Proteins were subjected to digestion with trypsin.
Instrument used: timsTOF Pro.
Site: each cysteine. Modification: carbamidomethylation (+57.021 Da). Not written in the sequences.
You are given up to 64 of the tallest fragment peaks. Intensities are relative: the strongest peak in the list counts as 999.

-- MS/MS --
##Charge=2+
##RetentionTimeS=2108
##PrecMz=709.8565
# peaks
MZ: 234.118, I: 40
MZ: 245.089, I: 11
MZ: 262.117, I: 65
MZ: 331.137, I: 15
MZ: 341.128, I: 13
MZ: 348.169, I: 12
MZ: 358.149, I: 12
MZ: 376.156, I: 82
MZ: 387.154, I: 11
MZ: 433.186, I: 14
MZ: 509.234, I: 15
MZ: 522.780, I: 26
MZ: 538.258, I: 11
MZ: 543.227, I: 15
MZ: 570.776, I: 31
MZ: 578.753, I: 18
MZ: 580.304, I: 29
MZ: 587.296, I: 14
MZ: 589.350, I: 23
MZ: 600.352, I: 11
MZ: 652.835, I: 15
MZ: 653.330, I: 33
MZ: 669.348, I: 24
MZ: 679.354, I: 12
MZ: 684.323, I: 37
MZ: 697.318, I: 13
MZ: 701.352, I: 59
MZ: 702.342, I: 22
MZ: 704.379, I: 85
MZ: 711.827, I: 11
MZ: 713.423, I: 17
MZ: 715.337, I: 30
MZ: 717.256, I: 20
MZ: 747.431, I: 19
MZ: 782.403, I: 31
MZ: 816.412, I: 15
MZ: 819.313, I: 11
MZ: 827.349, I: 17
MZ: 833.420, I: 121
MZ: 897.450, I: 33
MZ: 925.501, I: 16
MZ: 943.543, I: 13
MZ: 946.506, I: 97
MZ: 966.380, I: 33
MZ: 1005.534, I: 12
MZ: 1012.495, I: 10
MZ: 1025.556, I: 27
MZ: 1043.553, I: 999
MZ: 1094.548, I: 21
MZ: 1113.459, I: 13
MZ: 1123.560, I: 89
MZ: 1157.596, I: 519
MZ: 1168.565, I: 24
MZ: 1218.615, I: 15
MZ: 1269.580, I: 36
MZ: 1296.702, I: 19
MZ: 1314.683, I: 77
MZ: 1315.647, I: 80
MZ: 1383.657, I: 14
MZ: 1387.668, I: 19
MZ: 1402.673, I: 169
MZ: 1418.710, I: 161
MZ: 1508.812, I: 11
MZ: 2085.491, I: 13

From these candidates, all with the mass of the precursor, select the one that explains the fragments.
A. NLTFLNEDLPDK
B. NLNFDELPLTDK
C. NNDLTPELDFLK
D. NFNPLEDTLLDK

Answer: D (NFNPLEDTLLDK). b and y ions matched to peaks: 3 for A, 2 for B, 1 for C and 9 for D.

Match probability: 99%
Annotated peaks: 234.118 [a2] | 245.089 [b2-NH3] | 262.117 [b2] | 348.169 [a3] | 358.149 [b3-H2O] | 376.156 [b3] | 589.350 [y5] | 652.835 [y11++] | 697.318 [b6-H2O] | 701.352 [parent-NH3++] | 704.379 [y6] | 715.337 [b6] | 833.420 [y7] | 946.506 [y8] | 1025.556 [y9-H2O] | 1043.553 [y9] | 1418.710 [parent]